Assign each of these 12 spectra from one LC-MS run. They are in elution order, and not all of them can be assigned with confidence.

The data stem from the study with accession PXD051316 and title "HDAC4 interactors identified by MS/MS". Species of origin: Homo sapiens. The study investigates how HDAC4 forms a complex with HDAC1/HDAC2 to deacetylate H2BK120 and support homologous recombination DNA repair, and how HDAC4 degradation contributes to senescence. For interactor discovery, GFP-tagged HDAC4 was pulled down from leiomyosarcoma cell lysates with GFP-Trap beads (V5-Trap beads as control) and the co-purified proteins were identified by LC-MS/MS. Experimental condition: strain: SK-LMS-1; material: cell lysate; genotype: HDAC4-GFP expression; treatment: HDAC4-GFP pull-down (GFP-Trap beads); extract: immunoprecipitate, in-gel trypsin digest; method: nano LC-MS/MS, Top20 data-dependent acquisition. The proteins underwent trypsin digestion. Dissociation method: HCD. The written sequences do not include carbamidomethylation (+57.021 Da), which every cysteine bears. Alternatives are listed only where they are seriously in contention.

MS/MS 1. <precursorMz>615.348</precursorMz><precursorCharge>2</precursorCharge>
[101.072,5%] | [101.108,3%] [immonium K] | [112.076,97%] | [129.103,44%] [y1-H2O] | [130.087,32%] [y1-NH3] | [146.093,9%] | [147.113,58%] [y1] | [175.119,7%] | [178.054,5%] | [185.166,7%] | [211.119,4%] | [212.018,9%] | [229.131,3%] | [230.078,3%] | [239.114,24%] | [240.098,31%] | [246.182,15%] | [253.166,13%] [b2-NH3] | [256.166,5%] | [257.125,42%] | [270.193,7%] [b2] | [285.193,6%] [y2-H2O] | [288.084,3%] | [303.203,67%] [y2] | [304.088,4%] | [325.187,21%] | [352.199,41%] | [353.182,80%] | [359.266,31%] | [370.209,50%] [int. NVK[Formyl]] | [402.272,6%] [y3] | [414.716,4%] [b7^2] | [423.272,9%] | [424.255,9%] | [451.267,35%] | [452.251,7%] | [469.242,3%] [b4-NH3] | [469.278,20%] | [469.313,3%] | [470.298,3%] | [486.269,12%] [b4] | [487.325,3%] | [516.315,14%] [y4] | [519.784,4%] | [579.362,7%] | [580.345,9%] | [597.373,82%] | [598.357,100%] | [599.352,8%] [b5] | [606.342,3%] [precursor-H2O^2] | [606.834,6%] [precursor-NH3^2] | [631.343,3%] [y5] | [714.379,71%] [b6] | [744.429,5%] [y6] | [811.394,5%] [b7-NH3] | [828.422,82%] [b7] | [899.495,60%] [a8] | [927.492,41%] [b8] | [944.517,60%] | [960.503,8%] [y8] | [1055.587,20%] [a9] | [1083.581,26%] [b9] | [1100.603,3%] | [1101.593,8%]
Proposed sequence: LRSEIDNVK[Formyl]K
How sure: 0.90
Also possible: none close
Protein's organism: Homo sapiens | Measured neutral mass: 1228.681 Da

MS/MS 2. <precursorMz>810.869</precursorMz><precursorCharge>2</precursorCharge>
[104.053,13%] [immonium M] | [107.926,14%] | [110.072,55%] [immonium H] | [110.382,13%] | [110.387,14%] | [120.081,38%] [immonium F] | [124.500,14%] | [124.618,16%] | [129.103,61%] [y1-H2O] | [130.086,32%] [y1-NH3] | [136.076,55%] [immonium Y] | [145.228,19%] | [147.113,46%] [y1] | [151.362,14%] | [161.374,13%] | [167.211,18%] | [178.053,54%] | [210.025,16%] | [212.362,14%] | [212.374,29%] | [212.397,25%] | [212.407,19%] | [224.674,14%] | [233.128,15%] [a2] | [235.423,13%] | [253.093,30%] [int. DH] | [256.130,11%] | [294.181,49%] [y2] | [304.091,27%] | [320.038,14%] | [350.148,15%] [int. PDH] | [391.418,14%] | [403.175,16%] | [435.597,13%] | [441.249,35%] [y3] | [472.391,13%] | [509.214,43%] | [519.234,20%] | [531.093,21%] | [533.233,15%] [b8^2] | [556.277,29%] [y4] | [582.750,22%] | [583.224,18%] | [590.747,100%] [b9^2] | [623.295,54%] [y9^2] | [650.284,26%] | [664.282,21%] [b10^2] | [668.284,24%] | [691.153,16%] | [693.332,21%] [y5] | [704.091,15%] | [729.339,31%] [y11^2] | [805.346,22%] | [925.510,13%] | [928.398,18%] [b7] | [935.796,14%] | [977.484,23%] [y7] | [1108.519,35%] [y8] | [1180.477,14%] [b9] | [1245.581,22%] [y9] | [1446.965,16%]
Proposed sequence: YPDHMK[Formyl]QHDFFK
How sure: 0.90
Also possible: none close
Protein's organism: Aequorea victoria | Measured neutral mass: 1619.723 Da

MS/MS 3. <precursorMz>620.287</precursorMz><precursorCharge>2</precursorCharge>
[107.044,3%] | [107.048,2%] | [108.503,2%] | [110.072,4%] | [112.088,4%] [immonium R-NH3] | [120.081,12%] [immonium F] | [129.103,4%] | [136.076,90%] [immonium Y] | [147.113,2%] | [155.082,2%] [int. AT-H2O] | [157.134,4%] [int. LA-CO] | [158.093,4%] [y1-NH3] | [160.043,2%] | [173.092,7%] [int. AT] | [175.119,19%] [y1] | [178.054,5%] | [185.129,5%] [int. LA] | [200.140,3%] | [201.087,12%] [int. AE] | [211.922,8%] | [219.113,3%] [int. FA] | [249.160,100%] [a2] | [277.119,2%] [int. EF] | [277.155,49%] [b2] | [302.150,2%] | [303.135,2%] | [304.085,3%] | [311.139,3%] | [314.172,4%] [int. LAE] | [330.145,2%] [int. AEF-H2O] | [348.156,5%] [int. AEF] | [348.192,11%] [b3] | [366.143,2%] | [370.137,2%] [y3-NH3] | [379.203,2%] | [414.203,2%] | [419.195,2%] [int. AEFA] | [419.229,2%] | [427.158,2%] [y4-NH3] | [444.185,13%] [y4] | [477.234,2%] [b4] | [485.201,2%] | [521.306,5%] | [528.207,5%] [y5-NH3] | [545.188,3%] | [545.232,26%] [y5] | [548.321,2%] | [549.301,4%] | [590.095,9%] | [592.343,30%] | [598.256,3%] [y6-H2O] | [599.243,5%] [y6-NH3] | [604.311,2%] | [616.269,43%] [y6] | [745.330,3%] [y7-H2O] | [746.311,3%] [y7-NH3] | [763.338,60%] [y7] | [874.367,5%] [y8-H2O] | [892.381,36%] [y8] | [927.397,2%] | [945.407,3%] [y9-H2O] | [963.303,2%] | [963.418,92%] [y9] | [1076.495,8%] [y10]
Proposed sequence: YLAEFATGN[Ammonia-loss]DR
How sure: 0.75
Also possible: none close
Measured neutral mass: 1238.559 Da

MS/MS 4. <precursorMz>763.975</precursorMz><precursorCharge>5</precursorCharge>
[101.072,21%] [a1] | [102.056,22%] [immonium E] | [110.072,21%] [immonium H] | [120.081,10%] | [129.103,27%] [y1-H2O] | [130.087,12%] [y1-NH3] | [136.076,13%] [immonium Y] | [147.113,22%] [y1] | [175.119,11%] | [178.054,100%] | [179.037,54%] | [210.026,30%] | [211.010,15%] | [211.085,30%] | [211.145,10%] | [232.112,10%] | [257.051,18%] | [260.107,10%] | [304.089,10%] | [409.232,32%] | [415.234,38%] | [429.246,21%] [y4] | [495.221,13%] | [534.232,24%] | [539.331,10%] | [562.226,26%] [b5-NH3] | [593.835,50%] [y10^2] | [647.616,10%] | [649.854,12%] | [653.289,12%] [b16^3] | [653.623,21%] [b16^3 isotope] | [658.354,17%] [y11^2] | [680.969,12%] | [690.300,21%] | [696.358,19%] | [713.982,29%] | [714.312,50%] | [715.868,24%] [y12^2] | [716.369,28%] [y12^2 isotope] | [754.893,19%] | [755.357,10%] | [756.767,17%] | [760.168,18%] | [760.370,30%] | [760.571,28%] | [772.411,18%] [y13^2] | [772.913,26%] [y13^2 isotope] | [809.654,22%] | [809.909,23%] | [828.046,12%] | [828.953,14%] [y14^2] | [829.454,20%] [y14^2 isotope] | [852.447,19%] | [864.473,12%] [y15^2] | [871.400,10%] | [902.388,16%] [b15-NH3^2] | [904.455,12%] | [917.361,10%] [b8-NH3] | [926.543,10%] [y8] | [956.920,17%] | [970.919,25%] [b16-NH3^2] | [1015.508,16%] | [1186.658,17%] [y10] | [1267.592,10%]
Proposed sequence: QPESHPEETEEELREHQALLDEPYLDRLPGQK isolated at M+3
How sure: 0.60
Also possible: Q[Deamidated]PESHPEETEEELREHQALLDEPYLDRLPGQK isolated at M+2 (confidence 0.25)
Protein's organism: Homo sapiens | Measured neutral mass: 3814.839 Da (M+3 peak)

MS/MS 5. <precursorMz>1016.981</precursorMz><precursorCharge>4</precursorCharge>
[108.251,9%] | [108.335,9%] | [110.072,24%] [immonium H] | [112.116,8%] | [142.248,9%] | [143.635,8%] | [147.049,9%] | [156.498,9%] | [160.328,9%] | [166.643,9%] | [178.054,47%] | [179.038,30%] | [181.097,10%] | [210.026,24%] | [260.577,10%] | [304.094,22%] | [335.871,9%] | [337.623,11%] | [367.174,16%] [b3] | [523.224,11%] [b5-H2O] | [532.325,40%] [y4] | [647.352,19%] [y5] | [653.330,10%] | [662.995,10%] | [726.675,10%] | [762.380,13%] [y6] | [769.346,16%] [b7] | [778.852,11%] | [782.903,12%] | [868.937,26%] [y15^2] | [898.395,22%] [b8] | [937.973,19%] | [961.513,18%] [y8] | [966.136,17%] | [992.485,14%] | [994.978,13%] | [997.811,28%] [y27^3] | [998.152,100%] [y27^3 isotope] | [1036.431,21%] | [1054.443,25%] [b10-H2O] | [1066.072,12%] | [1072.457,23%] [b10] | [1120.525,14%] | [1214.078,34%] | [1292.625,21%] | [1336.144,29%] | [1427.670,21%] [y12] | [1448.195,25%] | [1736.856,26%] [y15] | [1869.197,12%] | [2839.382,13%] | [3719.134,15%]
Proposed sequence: TQHSSLDQ[Deamidated]SSPPQSGVSTSYNHPVLGMYDAKDDFPLR isolated at M+2
How sure: 0.70
Also possible: TQHSSLDQSSPPQSGVSTSYN[Deamidated]HPVLGMYDAKDDFPLR isolated at M+2 (confidence 0.20)
Protein's organism: Homo sapiens | Measured neutral mass: 4063.895 Da (M+2 peak)

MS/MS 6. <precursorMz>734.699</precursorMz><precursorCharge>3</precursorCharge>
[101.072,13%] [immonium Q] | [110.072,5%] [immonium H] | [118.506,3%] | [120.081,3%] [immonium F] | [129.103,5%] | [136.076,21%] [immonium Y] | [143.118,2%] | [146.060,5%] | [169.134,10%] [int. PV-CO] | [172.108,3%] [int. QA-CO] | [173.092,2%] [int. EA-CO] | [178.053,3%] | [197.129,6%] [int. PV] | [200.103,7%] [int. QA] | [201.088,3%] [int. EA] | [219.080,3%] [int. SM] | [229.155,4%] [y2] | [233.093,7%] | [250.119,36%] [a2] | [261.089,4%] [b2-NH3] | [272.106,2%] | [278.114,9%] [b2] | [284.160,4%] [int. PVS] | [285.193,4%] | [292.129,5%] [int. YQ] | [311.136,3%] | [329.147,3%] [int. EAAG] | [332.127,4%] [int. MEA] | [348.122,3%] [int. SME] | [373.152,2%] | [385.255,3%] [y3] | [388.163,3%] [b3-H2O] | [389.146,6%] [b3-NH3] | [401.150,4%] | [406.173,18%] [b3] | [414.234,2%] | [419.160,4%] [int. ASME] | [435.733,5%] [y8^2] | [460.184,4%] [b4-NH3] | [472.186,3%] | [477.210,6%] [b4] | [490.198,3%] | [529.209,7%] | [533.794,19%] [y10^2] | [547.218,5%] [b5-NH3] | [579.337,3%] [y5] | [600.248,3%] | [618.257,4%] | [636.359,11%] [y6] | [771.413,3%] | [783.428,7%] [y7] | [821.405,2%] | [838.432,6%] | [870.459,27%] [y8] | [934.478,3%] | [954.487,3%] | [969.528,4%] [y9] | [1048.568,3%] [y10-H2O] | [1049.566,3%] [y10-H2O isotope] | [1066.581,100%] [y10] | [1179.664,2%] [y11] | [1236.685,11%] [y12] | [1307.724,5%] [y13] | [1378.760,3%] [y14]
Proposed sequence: NYQASMEAAGIPVSFGGHRPL
How sure: 0.99
Also possible: none close
Protein's organism: Homo sapiens | Measured neutral mass: 2201.075 Da

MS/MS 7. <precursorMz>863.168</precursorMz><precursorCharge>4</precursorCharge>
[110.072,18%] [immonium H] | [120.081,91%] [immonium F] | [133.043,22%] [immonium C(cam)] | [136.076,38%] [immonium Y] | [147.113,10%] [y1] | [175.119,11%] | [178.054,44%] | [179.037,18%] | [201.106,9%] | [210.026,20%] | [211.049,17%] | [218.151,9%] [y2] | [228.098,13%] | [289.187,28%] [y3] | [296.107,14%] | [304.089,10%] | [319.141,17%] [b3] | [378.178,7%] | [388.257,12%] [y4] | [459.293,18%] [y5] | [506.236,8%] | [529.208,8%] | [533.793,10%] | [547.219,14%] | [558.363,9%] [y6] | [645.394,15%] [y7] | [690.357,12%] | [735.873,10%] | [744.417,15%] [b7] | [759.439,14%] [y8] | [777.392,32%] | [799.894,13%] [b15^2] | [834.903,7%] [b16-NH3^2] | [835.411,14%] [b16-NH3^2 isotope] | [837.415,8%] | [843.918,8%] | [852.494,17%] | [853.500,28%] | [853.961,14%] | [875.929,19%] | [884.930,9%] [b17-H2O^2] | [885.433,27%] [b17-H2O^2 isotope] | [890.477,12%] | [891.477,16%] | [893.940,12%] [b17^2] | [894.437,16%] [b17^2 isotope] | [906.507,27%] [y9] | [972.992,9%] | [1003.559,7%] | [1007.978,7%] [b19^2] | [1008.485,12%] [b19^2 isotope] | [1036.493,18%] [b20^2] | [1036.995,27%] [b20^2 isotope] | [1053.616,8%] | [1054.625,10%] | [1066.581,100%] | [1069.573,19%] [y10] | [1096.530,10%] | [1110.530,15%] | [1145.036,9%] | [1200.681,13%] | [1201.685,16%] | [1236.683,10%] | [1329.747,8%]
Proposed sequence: NGFAVVRPPGHHAEESTPMGFCYFNSVAVAAK isolated at M+2
How sure: 0.99
Also possible: none close
Protein's organism: Homo sapiens | Measured neutral mass: 3448.643 Da (M+2 peak)

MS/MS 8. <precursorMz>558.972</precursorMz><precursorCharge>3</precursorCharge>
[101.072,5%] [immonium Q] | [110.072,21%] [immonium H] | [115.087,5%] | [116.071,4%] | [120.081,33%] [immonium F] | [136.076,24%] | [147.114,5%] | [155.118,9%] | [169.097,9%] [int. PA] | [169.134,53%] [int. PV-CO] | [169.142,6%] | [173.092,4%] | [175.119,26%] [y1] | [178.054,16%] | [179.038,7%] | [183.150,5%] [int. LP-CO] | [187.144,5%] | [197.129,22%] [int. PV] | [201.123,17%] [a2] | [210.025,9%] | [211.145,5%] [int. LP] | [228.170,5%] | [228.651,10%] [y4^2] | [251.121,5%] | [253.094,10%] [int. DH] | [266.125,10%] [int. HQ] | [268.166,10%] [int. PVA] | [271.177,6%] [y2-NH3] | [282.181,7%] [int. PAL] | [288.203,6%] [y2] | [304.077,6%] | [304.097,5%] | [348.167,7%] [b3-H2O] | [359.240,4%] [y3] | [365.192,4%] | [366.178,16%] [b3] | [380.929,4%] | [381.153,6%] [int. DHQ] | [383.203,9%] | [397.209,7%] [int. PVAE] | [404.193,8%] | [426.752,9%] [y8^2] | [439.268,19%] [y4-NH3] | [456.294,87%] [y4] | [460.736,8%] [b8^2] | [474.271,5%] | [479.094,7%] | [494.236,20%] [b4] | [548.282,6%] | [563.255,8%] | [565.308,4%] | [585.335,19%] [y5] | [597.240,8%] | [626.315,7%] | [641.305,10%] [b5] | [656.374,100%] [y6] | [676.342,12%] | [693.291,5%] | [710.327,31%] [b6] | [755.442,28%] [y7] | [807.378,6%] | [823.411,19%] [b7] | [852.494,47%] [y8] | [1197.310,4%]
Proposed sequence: LDHQFS[Dehydrated]LPVAEPALR
How sure: 0.90
Also possible: none close
Protein's organism: Homo sapiens | Measured neutral mass: 1673.894 Da

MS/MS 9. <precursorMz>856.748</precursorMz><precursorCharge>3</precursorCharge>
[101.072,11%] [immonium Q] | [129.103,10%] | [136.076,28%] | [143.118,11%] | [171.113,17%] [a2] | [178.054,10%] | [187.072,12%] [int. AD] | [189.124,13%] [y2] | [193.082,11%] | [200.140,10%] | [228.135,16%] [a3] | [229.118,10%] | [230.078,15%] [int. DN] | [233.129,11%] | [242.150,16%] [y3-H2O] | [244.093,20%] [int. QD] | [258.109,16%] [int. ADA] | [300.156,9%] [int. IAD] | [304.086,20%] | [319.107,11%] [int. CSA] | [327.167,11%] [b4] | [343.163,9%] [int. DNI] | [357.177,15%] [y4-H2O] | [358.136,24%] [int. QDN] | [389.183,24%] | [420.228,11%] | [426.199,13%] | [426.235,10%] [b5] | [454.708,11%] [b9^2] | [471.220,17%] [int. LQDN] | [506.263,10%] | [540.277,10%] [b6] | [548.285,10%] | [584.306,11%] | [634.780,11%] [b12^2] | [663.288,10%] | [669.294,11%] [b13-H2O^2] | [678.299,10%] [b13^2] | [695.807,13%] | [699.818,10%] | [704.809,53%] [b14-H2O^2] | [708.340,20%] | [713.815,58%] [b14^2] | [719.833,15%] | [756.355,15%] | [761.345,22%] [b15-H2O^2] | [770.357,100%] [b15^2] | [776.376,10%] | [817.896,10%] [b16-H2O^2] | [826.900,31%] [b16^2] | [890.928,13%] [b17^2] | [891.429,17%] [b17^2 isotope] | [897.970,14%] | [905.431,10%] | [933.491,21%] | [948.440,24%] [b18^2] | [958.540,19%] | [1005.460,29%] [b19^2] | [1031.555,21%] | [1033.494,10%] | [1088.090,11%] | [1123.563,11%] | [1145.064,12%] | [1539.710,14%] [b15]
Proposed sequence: TPGAVNACHLSCSALLQDNIADAVA
How sure: 0.99
Also possible: none close
Protein's organism: Homo sapiens | Measured neutral mass: 2567.222 Da

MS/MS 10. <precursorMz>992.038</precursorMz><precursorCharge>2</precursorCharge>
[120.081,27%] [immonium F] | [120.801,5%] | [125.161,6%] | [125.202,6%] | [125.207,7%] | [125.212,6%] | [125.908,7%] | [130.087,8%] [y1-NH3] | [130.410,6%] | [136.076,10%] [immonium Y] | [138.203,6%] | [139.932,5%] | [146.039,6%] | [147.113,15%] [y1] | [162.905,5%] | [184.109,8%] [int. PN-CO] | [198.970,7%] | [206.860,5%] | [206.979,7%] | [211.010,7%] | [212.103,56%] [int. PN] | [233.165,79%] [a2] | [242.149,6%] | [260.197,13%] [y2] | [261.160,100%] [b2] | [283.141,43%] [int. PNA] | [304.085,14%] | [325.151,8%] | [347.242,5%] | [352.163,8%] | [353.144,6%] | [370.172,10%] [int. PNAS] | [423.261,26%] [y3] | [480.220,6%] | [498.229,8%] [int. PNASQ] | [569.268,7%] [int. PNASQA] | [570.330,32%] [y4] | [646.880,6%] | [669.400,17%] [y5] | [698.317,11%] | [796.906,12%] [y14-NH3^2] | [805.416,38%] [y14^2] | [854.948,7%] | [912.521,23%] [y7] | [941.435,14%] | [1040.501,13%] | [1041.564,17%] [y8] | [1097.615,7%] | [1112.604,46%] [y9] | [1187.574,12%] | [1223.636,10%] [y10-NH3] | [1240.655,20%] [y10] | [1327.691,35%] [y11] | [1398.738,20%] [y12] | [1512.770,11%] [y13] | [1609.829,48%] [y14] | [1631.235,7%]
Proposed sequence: FLIPNASQAESK[Formyl]VFYLK
How sure: 0.90
Also possible: none close
Protein's organism: Homo sapiens | Measured neutral mass: 1982.061 Da

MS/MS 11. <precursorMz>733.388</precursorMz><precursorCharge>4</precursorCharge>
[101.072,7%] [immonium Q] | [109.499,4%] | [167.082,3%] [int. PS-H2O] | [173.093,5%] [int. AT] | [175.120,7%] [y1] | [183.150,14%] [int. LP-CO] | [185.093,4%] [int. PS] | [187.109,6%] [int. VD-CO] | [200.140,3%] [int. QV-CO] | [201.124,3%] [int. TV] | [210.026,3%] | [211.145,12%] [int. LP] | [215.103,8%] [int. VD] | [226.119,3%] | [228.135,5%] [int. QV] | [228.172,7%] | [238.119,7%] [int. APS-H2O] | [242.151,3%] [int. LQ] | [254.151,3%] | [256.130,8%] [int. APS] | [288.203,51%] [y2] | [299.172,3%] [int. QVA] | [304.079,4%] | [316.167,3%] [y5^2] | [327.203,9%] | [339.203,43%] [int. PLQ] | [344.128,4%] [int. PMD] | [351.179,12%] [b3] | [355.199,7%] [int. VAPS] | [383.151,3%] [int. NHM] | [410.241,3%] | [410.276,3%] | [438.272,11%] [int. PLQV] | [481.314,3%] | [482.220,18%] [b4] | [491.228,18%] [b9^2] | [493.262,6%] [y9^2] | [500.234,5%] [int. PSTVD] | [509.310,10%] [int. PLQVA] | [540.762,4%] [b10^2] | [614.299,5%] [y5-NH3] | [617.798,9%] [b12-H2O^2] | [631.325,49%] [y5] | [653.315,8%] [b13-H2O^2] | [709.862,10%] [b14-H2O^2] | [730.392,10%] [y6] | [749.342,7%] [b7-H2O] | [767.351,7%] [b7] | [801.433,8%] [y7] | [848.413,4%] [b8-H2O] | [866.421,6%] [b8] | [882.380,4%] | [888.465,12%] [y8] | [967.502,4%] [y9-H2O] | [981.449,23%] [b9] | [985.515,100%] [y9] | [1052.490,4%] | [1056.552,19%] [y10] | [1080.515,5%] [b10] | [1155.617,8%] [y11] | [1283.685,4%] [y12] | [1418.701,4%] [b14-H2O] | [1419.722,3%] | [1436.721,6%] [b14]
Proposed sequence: VNHMPSTVDVATALPLQVAPSAVPMDLR isolated at M+1
How sure: 0.98
Also possible: none close
Protein's organism: Homo sapiens | Measured neutral mass: 2929.523 Da (M+1 peak)

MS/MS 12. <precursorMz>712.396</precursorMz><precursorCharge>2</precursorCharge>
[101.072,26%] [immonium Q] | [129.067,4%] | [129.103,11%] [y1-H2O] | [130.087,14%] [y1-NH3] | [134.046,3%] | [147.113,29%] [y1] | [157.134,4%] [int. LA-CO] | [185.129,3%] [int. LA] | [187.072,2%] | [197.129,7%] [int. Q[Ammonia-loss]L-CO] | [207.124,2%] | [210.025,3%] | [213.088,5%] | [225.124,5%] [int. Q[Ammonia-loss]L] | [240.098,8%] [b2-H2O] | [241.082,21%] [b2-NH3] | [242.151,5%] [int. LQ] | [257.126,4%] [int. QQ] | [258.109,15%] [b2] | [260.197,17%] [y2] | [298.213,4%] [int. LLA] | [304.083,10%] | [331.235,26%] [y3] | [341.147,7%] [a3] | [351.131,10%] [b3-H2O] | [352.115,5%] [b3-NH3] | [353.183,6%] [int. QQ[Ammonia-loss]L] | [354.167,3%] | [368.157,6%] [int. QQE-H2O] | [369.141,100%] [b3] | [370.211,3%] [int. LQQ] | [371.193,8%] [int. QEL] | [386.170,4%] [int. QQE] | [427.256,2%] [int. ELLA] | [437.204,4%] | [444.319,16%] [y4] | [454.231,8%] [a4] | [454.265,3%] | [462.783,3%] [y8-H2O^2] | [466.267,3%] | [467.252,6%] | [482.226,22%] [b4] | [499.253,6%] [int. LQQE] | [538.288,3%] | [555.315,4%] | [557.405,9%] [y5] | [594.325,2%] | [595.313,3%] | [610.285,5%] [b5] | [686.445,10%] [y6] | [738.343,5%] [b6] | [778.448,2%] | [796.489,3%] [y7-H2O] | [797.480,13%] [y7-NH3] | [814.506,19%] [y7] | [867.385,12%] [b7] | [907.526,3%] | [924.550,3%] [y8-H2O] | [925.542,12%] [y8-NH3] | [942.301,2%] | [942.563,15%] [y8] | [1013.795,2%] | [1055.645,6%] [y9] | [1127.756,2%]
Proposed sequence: EQQ[Ammonia-loss]LQQELLALK
How sure: 0.75
Also possible: none close
Measured neutral mass: 1422.777 Da